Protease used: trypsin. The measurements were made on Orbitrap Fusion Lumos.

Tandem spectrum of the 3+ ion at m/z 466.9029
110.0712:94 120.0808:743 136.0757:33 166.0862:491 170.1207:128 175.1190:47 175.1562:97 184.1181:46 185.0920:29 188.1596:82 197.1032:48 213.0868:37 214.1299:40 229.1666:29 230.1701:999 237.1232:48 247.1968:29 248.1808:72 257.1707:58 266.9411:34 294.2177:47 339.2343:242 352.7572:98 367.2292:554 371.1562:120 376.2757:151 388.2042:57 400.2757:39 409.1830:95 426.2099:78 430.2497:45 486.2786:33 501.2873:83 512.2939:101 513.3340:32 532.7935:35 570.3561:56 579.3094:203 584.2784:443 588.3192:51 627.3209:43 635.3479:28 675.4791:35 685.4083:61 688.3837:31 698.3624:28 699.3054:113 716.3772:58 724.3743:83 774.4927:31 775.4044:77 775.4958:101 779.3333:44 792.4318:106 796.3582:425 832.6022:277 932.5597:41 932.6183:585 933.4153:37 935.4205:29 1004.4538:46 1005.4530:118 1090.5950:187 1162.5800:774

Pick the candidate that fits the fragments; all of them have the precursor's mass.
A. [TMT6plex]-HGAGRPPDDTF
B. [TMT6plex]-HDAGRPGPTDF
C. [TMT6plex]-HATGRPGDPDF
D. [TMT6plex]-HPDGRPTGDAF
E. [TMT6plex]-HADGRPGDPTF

Option D.

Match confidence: 0.98
Fragment matches:
110.0712 → Imm-H
120.0808 → Imm-F
166.0862 → y1
184.1181 → b1^2
230.1701 → whole tag
237.1232 → y2
339.2343 → a1
367.2292 → b1
371.1562 → int PTGD
388.2042 → b5-NH3^2
426.2099 → int PDGR
579.3094 → b3
775.4044 → b5-NH3
792.4318 → b5
935.4205 → y9
1162.5800 → b9